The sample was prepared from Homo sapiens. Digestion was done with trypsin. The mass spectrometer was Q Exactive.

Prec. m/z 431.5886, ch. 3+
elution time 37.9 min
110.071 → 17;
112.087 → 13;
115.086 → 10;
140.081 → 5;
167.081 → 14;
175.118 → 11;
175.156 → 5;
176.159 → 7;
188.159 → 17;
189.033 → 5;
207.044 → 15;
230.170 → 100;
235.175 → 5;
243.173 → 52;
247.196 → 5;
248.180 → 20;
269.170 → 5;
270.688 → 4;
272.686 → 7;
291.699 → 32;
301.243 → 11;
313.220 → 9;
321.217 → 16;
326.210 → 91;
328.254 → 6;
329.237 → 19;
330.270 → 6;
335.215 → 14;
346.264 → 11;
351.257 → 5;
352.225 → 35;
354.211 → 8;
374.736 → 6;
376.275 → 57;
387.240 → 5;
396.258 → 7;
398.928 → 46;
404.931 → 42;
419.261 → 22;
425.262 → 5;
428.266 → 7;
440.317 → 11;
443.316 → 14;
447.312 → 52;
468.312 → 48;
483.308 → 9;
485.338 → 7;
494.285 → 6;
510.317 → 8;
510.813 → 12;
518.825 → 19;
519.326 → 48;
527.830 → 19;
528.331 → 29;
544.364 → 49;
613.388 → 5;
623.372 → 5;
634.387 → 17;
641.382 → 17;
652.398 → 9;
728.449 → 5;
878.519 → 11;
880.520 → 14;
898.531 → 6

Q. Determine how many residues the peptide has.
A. 7 residues in total.

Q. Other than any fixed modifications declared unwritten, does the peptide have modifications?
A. Affirmative: a TMT 6/10/11-plex tag on the N-terminus, phosphorylation on S4 and a TMT 6/10/11-plex tag on K7.

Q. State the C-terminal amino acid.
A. Lysine, K.

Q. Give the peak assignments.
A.
y1 +K(+229.16)	376.275
y2 +A	447.312
y3 +P	544.364
y3++	272.686
b1 +(+229.16)-V	329.237
b2 +R	485.338
b2++	243.173
b3++ +P	291.699
y4-H3PO4	613.388
b2-NH3	468.312
b4-H3PO4++	326.210
b5-H3PO4++	374.736
a1	301.243
prec-H3PO4+++	398.928
imm(R-NH3)	112.087
tag ion	230.170

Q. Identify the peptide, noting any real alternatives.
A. (+229.16)-VRPS(+79.97)PAK(+229.16)
Confidence: 99%

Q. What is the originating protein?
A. Telomeric repeat-binding factor 2-interacting protein 1 (TERF2IP, Q9NYB0), residues 33 to 39.

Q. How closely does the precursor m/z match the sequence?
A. The theoretical m/z is 431.5879, which gives an error of +1.6 ppm.